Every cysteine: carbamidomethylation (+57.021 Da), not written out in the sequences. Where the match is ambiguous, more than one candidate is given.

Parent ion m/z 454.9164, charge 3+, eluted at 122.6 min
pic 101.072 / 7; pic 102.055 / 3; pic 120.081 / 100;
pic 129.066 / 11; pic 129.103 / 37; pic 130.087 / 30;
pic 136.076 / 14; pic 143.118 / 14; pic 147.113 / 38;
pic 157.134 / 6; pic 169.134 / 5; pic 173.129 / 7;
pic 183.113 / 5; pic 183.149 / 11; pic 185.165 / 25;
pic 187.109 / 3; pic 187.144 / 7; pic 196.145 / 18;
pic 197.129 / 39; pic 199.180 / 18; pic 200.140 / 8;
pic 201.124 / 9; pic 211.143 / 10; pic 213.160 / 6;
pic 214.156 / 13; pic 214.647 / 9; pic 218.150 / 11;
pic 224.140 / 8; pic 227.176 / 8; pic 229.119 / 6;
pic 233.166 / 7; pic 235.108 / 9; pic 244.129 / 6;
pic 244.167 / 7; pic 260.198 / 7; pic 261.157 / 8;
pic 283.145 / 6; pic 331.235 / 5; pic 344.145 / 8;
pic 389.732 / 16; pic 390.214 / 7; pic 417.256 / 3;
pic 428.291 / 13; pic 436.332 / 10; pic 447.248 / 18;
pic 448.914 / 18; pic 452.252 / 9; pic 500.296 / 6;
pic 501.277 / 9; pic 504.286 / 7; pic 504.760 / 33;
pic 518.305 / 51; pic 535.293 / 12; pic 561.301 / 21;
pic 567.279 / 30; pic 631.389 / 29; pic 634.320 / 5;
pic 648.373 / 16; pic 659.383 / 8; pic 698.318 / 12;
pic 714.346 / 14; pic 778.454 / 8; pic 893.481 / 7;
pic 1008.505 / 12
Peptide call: QIIDDFITRNK - 99%
Monoisotopic mass: 1361.7303 Da
Intensity explained: 63%
Bonds covered: 9 of 10
Taxon: Homo sapiens
Order not shown by the fragments: Q1-I2
Matched peaks: 101.072 [a(1)] | 120.081 [immonium F] | 129.103 [y(1)-18] | 130.087 [y(1)-17] | 147.113 [y(1)] | 199.180 [int. II-28] | 201.124 [int. ID-28] | 214.156 [a(2)] | 224.140 [b(2)-18] | 227.176 [int. II] | 229.119 [int. ID] | 244.129 [y(2)-17] | 261.157 [y(2)] | 344.145 [int. IDD] | 389.732 [y(6)^2] | 417.256 [y(3)] | 447.248 [y(7)^2] | 448.914 [prec-18^3] | 452.252 [b(4)-18] | 500.296 [y(4)-18] | 501.277 [y(4)-17] | 504.760 [y(8)^2] | 518.305 [y(4)] | 561.301 [y(9)^2] | 567.279 [b(5)-18] | 631.389 [y(5)] | 714.346 [b(6)-18] | 778.454 [y(6)] | 893.481 [y(7)] | 1008.505 [y(8)]

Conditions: Species of origin: Homo sapiens. Sample conditions: method: Q Exactive, LC-MS/MS. Protease for the digest: trypsin. These are HCD spectra.